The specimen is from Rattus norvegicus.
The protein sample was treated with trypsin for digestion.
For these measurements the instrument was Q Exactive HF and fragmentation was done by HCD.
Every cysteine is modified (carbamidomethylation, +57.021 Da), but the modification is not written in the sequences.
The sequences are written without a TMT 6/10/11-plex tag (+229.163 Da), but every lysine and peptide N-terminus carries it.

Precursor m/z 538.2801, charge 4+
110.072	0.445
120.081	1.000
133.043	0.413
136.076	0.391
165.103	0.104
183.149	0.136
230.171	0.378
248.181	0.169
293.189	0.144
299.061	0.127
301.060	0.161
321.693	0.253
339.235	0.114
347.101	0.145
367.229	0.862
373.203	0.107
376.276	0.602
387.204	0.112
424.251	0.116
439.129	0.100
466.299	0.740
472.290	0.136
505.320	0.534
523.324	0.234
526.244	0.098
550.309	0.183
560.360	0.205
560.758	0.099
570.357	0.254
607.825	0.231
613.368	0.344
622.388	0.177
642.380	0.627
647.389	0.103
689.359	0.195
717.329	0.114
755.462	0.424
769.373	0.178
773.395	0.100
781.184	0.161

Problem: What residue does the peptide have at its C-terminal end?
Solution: K, that is, lysine.

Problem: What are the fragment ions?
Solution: 376.276 [y1 +K]; 505.320 [y2 +E]; 642.380 [y3 +H]; 321.693 [y3 2+]; 755.462 [y4 +L]; 550.309 [y7 2+ +CAI]; 607.825 [y8 2+ +D]; 689.359 [y9 2+ +Y]; 769.373 [y10 2+ +C]; 367.229 [b1 +H]; 466.299 [b2 +V]; 613.368 [b3 +F]; 773.395 [b4 +C]; 387.204 [b4 2+]; 526.244 [b6 2+ +YD]; 339.235 [a1]; 347.101 [int DCA]; 439.129 [int CYD]; 110.072 [H immonium]; 120.081 [F immonium]; 133.043 [C(cam) immonium]; 136.076 [Y immonium]; 230.171 [tag ion]

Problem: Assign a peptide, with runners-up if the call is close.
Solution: HVFCYDCAILHEK
Reliability: 0.99